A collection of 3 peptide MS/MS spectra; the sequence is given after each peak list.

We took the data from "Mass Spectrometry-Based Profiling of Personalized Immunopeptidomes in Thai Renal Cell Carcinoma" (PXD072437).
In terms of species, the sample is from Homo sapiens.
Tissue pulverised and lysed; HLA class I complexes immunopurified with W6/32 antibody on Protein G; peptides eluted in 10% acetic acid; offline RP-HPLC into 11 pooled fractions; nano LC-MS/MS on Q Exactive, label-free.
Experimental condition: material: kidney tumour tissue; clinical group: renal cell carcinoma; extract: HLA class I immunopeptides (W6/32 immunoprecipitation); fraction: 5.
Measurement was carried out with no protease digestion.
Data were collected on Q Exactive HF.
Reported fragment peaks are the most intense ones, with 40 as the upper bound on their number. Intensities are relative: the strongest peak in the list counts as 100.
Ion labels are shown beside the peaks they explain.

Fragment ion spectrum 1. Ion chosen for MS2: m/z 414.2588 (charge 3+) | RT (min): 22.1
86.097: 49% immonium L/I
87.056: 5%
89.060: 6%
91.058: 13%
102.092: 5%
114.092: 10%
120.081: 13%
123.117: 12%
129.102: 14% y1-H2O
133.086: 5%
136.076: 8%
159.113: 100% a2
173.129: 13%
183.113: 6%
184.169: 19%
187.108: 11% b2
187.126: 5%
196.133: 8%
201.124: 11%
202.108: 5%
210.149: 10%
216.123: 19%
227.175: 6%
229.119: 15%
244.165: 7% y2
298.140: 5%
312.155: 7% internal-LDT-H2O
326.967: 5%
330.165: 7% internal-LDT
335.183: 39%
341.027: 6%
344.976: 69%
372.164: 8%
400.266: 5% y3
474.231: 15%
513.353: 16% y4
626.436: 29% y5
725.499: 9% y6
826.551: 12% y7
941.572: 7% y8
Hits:
- SVLDTVLLRPK (confidence 99%)
Precursor error: -0.4 ppm | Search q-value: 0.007

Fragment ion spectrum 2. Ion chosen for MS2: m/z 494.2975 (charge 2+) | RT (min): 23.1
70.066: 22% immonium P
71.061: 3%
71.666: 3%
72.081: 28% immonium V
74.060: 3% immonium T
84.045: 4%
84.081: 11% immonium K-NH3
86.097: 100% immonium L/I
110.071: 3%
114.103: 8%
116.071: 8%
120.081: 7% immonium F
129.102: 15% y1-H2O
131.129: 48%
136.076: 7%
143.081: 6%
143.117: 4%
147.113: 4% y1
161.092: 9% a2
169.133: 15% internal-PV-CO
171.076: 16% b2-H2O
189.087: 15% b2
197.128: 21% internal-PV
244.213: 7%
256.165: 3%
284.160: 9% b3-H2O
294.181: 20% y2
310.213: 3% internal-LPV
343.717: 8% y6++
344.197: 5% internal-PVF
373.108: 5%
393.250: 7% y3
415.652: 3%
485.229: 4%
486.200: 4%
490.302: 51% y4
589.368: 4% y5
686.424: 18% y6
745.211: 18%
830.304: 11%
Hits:
- STLPVPVFK (confidence 99%)
Precursor error: +0.4 ppm | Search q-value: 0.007

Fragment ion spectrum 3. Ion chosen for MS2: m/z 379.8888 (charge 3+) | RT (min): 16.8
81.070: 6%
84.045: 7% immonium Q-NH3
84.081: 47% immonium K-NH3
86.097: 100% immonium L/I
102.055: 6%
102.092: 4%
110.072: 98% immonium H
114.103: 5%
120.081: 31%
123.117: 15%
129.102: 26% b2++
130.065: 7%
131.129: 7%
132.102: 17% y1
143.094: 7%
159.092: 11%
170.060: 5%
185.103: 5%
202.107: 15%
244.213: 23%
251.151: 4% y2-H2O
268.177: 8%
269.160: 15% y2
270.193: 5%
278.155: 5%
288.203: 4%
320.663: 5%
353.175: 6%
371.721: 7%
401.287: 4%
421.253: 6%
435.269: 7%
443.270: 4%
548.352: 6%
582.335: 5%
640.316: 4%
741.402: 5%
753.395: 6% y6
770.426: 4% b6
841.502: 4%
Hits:
- KKQRNDVHL (confidence 85%)
Precursor error: +2.7 ppm | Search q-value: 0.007